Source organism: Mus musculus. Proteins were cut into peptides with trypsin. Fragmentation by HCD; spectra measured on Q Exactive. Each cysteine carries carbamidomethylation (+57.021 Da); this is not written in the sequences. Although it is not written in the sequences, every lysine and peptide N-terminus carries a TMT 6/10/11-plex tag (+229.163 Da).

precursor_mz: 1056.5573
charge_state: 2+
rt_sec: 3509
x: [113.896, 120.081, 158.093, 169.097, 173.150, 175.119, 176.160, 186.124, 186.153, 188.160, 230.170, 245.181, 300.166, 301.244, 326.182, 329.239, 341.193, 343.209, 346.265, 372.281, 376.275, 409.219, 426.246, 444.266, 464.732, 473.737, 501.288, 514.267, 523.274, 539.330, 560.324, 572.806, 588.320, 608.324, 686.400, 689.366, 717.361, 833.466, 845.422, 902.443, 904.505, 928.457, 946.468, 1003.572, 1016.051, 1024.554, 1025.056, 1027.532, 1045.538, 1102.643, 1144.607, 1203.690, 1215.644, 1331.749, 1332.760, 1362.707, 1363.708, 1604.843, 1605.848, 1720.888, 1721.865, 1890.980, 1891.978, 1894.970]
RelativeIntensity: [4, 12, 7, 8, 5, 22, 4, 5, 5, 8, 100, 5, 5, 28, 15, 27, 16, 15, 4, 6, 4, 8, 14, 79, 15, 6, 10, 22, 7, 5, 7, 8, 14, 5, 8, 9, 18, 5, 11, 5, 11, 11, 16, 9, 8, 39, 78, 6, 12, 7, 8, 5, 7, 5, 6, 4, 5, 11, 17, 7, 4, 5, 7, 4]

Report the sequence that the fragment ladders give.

Precursor: m/z 1056.5573; charge: 2+; neutral mass: 2111.100 Da.

b ions: N-terminus first, starting mass one proton (1.007):
b1 329.239: +328.232 = V with the terminal +229.16
b2 444.266: +115.027 = possibly D
b3 501.288: +57.022 = G
b4 588.320: +87.032 = S
b5 717.361: +129.041 = E
b6 845.422: +128.061 = Q
b7 946.468: +101.046 = T
b8 1045.538: +99.070 = V
b9 1144.607: +99.069 = V
b10 1215.644: +71.037 = A
b11 1362.707: +147.063 = F
Final b -> MH+ less water: 731.39 = residues not identified by this step

So far the sequence reads V<115.027>GSEQTVVAF<731.39>, with masses in place of the unread parts.

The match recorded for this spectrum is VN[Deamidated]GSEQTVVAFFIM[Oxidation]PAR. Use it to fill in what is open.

- N[Deamidated]: calculated 115.027, observed 115.027
- FIM[Oxidation]PAR: calculated 731.379, observed 731.39
Its calculated mass is 2111.092 Da, and the precursor gives 2111.100.

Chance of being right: 99%
Peak annotations:
175.119,y1
343.209,y3
329.239,b1
444.266,b2
501.288,b3
588.320,b4
717.361,b5
845.422,b6
946.468,b7
1045.538,b8
1144.607,b9
1215.644,b10
1362.707,b11
158.093,y1-NH3
326.182,y3-NH3
426.246,y4-CH4SO
539.330,y5-CH4SO
686.400,y6-CH4SO
833.466,y7-CH4SO
904.505,y8-CH4SO
1003.572,y9-CH4SO
1102.643,y10-CH4SO
1203.690,y11-CH4SO
1331.749,y12-CH4SO
689.366,y12-H2O++
928.457,b7-H2O
1027.532,b8-H2O
1604.843,b13-H2O
1605.848,b13-NH3
301.244,a1
560.324,a4
1024.554,parent-CH4SO++
169.097,internal-PA
120.081,immonium F
230.170,tag ion
1025.056,parent-CH4SO++ isotope
1332.760,y12-CH4SO isotope
1363.708,b11 isotope